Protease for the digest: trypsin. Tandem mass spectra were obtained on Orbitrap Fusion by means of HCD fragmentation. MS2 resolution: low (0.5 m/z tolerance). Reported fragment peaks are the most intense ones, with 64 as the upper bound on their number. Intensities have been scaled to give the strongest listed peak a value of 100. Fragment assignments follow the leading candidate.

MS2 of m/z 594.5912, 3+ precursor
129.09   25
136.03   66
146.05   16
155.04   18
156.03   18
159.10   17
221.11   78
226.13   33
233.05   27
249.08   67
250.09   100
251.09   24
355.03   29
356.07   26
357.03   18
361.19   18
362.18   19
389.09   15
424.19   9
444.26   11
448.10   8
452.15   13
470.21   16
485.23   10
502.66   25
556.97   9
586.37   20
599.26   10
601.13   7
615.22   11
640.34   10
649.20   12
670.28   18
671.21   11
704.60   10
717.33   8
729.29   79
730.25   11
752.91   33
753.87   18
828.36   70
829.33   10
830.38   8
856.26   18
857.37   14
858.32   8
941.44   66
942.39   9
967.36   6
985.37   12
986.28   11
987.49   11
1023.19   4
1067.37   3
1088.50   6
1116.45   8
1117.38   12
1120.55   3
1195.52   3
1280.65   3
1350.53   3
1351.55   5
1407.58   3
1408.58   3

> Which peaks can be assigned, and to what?
156.03: y1 +H | 470.21: y4 +KEG | 599.26: y5 +E | 670.28: y6 +A | 856.26: y7 +W | 985.37: y8 +E | 1116.45: y9 +M | 640.34: y10 2+ +Y | 1350.53: y11 +A | 1407.58: y12 +G | 704.60: y12 2+ | 752.91: y13 2+ +P | 452.15: y4-H2O | 967.36: y8-H2O | 485.23: b5-H2O | 649.20: b6-NH3 | 250.09: a2 | 556.97: b9 2+ or y14 3+ | 136.03: immonium Y | 159.10: immonium W | 1408.58: y12 M+1

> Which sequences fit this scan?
{"NYPGAYMEWAEKEGH": 0.99}

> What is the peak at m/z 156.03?
It is y1 at m/z 156.03: the last residue (H), charge 1+.